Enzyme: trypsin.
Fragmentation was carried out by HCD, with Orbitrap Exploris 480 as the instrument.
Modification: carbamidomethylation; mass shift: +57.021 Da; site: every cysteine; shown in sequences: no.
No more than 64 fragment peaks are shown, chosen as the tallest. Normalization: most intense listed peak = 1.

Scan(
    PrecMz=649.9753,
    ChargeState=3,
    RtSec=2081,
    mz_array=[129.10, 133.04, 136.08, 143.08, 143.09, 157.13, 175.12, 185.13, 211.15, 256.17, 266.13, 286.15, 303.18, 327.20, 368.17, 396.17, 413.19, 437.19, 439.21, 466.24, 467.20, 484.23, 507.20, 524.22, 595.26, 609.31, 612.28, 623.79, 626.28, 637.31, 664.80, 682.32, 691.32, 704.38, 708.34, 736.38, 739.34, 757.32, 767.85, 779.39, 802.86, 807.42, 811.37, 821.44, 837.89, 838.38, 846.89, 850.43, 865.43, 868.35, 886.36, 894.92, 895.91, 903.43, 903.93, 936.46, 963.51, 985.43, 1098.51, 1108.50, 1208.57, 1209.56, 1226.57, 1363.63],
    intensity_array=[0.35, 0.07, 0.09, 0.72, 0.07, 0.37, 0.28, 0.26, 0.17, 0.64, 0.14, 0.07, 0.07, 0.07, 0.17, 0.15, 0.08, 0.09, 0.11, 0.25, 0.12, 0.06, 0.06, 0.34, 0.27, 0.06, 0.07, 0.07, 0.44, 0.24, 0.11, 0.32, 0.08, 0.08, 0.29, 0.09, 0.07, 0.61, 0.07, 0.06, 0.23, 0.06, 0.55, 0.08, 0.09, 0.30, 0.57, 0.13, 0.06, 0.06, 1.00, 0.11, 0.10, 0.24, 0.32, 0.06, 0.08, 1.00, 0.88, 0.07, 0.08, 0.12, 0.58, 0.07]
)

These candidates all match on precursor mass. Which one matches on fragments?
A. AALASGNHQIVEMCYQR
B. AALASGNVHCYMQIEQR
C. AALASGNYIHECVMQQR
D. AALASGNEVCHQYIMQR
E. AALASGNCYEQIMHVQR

A, which is AALASGNHQIVEMCYQR.

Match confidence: 99%
Assignments:
133.04: imm(C(cam))
136.08: imm(Y)
143.08: b2
157.13: int AL-CO
175.12: y1
185.13: int AL
256.17: b3
266.13: int HQ
286.15: y2-NH3
303.18: y2
327.20: b4
396.17: int SGNH
437.19: int GNHQ
466.24: y3
626.28: y4
682.32: y10²⁺
739.34: y11²⁺
757.32: y5
767.85: y12²⁺
802.86: y13-NH3²⁺
811.37: y13²⁺
837.89: y14-H2O²⁺
838.38: y14-NH3²⁺
846.89: y14²⁺
850.43: b9
868.35: y6-H2O
886.36: y6
894.92: y15-NH3²⁺
903.43: y15²⁺
903.93: y15²⁺ isotope
963.51: b10
985.43: y7
1098.51: y8
1208.57: y9-H2O
1209.56: y9-NH3
1226.57: y9
1363.63: y10